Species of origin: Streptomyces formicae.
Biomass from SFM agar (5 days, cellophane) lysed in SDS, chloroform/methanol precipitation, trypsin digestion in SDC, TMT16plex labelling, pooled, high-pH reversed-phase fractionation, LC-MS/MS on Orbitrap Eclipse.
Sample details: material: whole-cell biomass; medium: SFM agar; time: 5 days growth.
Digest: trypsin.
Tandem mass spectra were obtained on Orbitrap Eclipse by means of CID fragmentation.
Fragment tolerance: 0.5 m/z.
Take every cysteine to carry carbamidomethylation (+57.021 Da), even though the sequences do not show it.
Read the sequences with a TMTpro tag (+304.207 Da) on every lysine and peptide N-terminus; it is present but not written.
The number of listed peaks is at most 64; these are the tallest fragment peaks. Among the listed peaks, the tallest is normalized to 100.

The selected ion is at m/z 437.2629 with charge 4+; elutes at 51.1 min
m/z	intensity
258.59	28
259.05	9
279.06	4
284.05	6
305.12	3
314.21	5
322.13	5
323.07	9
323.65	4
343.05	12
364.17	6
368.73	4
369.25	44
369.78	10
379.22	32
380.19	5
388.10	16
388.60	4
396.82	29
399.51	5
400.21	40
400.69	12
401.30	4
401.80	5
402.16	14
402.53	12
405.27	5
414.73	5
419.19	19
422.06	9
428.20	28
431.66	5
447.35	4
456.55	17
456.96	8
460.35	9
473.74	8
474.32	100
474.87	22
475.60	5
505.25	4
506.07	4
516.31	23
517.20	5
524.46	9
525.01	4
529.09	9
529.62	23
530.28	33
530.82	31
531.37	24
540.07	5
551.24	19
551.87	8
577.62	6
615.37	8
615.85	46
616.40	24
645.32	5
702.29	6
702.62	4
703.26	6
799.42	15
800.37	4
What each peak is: 322.13 is y2, 379.22 is y3, 516.31 is y4, 645.32 is y5, 323.07 is y5++, 702.29 is y6, 799.42 is y7, 400.21 is y7++, 505.25 is y9++, 369.25 is b1++, 474.32 is b3++, 615.85 is b6++, 380.19 is y3 isotope, 517.20 is y4 isotope, 800.37 is y7 isotope
Call: KPLPGEHGFR
How sure: secure
Lower-ranked matches: n/a
Formula: C68[13C]14H130N18[15N]4O19
Calculated mass: 1745.0234 Da
Share of listed intensity explained: 38%
Bonds covered: 7 of 9
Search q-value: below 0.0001
From protein: Phytoene desaturase (KY5_7047c, A0A291QKT9)
Residues: 99-108
Organism: Streptomyces formicae
Precursor neutral mass: 1745.022 Da
Order not fixed by the main ion series: P2-L3, F9-R10